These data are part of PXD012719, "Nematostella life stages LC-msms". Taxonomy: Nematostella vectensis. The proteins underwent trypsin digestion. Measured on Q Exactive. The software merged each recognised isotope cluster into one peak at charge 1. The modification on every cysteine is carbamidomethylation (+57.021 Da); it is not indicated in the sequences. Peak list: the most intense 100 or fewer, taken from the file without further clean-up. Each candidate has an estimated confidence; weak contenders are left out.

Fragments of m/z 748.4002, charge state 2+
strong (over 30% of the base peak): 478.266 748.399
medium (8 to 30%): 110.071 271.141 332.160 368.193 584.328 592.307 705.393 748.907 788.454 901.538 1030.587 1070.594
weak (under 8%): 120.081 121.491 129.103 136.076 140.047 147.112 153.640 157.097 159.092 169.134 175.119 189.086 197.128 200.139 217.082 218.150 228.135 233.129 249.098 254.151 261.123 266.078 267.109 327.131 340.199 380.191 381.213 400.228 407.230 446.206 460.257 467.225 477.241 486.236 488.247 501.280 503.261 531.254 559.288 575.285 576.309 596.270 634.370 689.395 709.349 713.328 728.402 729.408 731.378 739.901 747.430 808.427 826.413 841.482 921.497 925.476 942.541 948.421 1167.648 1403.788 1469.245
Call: NDPVGATIQVTPQR
ID confidence: 90%
Molecular formula: C63H106N20O22
Intensity explained: 32%
Bond coverage: 8 of 13
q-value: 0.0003
Taxon: Nematostella vectensis
Observed mass: 1494.786 Da
Peak annotations: y_1 (175.12), y_3 (400.23), y_4 (501.28), y_6 (728.40), y_7 (841.48), y_8 (942.54), y_10 (1070.59), b_3 (327.13), precursor 2+ (748.40), precursor 2+ isotope (748.91)